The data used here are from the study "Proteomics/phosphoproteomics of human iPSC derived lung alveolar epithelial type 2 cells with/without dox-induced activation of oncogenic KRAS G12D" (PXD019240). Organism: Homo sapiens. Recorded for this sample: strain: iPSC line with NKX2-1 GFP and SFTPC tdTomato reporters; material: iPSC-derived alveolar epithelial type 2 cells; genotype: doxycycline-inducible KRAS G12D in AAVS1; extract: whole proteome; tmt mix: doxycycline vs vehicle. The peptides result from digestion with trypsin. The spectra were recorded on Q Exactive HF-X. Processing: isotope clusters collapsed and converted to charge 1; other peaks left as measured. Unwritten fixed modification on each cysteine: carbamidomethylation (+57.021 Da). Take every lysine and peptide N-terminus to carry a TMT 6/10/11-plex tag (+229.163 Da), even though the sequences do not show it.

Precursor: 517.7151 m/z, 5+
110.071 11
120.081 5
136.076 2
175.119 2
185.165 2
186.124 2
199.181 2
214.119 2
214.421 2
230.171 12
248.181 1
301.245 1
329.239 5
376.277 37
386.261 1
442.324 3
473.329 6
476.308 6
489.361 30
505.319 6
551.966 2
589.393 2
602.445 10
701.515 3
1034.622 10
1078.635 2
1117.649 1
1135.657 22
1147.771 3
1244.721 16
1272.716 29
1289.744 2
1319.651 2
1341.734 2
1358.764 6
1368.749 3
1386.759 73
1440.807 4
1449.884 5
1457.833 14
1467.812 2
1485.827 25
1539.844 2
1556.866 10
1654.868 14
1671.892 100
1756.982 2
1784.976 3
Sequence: KGTMTTGHNVADLVVILK (very strong, 99%)
PTMs: only the fixed ones
Molecular formula: C107[13C]12H205N26[15N]3O31S
Monoisotopic mass: 2583.5391 Da
Mass error: +0.0 ppm
Matched intensity: 85%
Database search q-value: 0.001
From protein: Interleukin enhancer-binding factor 2 (ILF2, Q12905)
Ions assigned: y1 = 376.277; y2 = 489.361; y3 = 602.445; y4 = 701.515; b6 = 1078.635; b7 = 1135.657; b8 = 1272.716; b9 = 1386.759; b10 = 1485.827; b11 = 1556.866; b12 = 1671.892; b13 = 1784.976; b7-18 = 1117.649; b9-18 = 1368.749; b10-18 = 1467.812; b11-17 = 1539.844; b12-17 = 1654.868; a8 = 1244.721; a9 = 1358.764; a10 = 1457.833; a13 = 1756.982; internal NV-28 = 186.124; internal NV = 214.119; H immonium = 110.071; cleaved tag = 230.171